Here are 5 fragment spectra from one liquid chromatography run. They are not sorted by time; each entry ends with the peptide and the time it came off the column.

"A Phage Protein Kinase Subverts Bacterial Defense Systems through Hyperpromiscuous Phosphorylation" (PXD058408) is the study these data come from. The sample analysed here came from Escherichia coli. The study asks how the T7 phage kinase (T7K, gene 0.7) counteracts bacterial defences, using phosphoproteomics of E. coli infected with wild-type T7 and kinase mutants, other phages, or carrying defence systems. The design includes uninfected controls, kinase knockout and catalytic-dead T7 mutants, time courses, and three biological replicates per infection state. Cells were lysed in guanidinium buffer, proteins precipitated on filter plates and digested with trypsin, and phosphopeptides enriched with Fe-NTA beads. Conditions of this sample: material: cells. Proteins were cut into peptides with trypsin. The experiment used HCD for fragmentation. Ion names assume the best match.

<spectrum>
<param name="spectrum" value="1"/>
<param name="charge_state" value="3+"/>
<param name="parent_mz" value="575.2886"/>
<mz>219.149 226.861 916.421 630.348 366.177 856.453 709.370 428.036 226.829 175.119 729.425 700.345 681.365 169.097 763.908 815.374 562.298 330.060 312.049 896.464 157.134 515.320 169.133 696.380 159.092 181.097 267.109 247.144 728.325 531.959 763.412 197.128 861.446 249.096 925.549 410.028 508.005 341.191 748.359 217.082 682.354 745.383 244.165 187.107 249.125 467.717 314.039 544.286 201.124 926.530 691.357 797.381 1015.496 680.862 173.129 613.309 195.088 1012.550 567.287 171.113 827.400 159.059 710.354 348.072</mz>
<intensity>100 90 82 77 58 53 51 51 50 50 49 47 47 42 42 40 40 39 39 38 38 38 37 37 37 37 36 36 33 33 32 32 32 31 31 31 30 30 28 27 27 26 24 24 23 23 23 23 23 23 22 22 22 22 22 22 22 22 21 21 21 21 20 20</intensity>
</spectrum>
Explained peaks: 341.191 [y(3)], 700.345 [y(6)], 815.374 [y(7)], 916.421 [y(8)], 1015.496 [y(9)], 267.109 [b(2)], 366.177 [b(3)], 562.298 [b(5)], 709.370 [b(6)], 249.096 [b(2)-H2O], 544.286 [b(5)-H2O], 691.357 [b(6)-H2O]
Call: Q[+0.9840]HVPVFVTDEMVGHK, 99%
Recorded at 69.3 min

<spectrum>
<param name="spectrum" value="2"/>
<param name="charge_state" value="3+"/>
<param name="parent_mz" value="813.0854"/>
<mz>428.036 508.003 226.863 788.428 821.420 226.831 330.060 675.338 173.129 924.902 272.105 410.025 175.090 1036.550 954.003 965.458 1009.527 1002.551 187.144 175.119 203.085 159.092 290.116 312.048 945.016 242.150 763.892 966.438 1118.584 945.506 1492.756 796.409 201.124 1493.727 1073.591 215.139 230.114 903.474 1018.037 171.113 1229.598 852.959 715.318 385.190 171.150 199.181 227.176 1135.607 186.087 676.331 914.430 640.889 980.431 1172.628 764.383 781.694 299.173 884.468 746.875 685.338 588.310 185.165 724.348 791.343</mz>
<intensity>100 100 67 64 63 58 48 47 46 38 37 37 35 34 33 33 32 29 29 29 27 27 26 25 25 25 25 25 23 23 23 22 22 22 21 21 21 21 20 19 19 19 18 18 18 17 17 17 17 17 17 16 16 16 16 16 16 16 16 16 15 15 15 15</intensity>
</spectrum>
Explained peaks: 821.420 [y(7)], 1036.550 [y(9)], 1135.607 [y(10)], 1492.756 [y(13)], 746.875 [y(13)²⁺], 796.409 [y(14)²⁺], 852.959 [y(15)²⁺], 903.474 [y(16)²⁺], 954.003 [y(17)²⁺], 1018.037 [y(18)²⁺], 203.085 [b(2)], 290.116 [b(3)], 945.506 [b(9)], 201.124 [y(2)-NH3], 1118.584 [y(10)-NH3], 1009.527 [y(18)-NH3²⁺], 272.105 [b(3)-H2O], 385.190 [b(4)-H2O], 175.090 [a(2)]
Call: MASIQTTLVNNEVSKPLFDMAK, 99%
Recorded at 102.9 min

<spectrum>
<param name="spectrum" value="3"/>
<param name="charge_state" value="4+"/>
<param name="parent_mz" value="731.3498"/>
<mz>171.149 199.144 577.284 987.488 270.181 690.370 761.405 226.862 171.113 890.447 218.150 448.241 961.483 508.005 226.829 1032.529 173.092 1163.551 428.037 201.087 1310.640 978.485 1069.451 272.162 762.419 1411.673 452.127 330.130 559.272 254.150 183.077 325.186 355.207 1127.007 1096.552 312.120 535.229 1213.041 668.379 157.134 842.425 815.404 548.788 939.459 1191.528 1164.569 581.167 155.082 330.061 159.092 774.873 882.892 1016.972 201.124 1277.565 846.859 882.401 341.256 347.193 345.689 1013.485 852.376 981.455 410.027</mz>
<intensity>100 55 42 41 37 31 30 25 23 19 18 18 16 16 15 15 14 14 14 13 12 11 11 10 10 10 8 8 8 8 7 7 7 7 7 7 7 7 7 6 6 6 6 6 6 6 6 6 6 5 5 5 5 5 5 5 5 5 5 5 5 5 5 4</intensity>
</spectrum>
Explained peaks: 218.150 [y(2)], 347.193 [y(3)], 448.241 [y(4)], 577.284 [y(5)], 690.370 [y(6)], 345.689 [y(6)²⁺], 761.405 [y(7)], 890.447 [y(8)], 961.483 [y(9)], 1032.529 [y(10)], 1163.551 [y(11)], 1310.640 [y(12)], 1411.673 [y(13)], 774.873 [y(14)²⁺], 987.488 [y(19)²⁺], 1191.528 [y(20)²⁺], 1277.565 [y(22)²⁺], 199.144 [b(2)], 270.181 [b(3)], 981.455 [b(17)²⁺], 1016.972 [b(18)²⁺], 201.124 [y(2)-NH3], 559.272 [y(5)-H2O], 978.485 [y(19)-H2O²⁺], 171.149 [a(2)], 155.082 [int. TA-H2O], 171.113 [int. VA], 173.092 [int. TA], 183.077 [int. AE-H2O], 201.087 [int. AE], 254.150 [int. AVT-H2O], 272.162 [int. AVT], 581.167 [int. TAC[+305.0682]]
Call: VVAVTAC[+305.0682]PTGVAHTFMAAEAIETEAK, 90%
Recorded at 99.0 min

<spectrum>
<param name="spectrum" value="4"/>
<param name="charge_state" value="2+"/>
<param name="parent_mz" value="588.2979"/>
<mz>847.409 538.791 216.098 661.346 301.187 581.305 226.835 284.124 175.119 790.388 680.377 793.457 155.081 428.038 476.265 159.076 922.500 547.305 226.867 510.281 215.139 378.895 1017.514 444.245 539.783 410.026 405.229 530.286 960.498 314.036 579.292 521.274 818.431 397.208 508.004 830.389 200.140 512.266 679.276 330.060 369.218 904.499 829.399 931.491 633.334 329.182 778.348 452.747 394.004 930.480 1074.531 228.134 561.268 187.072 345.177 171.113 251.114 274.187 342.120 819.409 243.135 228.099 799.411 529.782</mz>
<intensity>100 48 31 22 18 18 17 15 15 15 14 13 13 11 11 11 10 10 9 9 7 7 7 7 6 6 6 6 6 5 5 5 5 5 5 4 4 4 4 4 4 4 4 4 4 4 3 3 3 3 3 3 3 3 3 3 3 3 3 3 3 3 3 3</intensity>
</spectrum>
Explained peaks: 175.119 [y(1)], 274.187 [y(2)], 405.229 [y(3)], 476.265 [y(4)], 547.305 [y(5)], 661.346 [y(6)], 790.388 [y(7)], 847.409 [y(8)], 960.498 [y(9)], 1017.514 [y(10)], 1074.531 [y(11)], 159.076 [b(2)], 216.098 [b(3)], 329.182 [b(4)], 829.399 [y(8)-H2O], 830.389 [y(8)-NH3], 301.187 [a(4)], 579.292 [p-H2O²⁺], 171.113 [int. GI], 187.072 [int. GE], 228.134 [int. GGI]
Call: TGGIGENAAMVR, 99%
Recorded at 41.8 min

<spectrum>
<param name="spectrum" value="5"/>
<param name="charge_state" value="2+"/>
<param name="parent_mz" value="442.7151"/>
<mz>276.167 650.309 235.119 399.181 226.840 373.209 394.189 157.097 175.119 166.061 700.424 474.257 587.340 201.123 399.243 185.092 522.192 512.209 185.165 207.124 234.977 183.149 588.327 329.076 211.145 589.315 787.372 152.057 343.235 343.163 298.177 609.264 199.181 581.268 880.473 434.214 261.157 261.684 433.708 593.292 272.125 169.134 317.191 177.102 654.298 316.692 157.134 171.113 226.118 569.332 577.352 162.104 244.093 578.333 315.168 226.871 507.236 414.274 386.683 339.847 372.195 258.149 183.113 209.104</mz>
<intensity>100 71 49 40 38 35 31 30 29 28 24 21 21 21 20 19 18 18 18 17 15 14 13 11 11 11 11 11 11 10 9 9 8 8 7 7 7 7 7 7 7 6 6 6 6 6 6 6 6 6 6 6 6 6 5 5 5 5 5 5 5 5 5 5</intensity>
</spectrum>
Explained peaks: 175.119 [y(1)], 276.167 [y(2)], 593.292 [y(5)], 650.309 [y(6)], 787.372 [y(7)], 394.189 [y(7)²⁺], 235.119 [b(2)], 609.264 [b(6)], 207.124 [a(2)], 581.268 [a(6)], 433.708 [p-H2O²⁺], 434.214 [p-H2O²⁺ 13C]
Call: PHGTTDTR, 95%
Recorded at 39.3 min